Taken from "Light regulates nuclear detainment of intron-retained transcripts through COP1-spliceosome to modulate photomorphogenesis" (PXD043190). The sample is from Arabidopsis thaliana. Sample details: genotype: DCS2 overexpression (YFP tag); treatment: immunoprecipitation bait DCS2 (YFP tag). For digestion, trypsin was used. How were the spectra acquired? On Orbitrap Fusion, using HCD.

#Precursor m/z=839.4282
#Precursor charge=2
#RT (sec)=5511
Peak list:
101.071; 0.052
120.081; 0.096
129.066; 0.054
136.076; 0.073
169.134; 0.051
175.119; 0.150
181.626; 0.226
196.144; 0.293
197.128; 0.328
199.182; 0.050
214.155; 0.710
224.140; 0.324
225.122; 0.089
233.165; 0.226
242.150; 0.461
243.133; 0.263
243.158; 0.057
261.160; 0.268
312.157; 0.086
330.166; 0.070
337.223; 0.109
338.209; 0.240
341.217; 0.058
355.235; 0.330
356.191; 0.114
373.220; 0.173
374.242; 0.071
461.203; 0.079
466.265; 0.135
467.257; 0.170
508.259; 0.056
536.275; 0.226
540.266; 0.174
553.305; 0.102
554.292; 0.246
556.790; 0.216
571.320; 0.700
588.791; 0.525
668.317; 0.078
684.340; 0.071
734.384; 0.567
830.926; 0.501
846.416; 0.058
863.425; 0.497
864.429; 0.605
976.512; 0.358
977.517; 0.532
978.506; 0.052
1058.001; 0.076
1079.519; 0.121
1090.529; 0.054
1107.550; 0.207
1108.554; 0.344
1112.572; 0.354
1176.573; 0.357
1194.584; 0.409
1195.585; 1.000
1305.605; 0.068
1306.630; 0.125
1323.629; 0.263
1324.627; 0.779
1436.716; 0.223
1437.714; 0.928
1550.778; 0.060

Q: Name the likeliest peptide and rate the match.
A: QLLESMIEYPTPTR
Certainty: 0.99

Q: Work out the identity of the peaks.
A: 101.071 (a1+), 136.076 (imm Y), 175.119 (y1+), 214.155 (a2+), 224.140 (b2-H2O+), 225.122 (b2-NH3+), 242.150 (b2+), 243.133 (int LE), 312.157 (int LES-H2O), 330.166 (int LES), 337.223 (b3-H2O+), 338.209 (b3-NH3+), 355.235 (b3+), 356.191 (y3-NH3+), 373.220 (y3+), 466.265 (b4-H2O+), 467.257 (b4-NH3+), 553.305 (b5-H2O+), 588.791 (y10-H2O++), 684.340 (b6-H2O+), 734.384 (y6+), 830.926 (p-NH3++), 863.425 (y7+), 976.512 (y8+), 1107.550 (b9+), 1176.573 (y10-H2O+), 1194.584 (y10+), 1305.605 (y11-H2O+), 1323.629 (y11+), 1436.716 (y12+)

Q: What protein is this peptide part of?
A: Plastidial pyruvate kinase 1, chloroplastic (PKP1, Q9LIK0), residues 403 to 416; it is shared, with other genes numbering 3.

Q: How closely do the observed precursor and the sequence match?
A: Theoretical m/z = 839.4295, thus error = -1.5 ppm.

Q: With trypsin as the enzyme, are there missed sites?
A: No.

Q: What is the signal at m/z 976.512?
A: The ion observed at m/z 976.512 is y8+. It represents the last 8 residues (IEYPTPTR), charge 1+.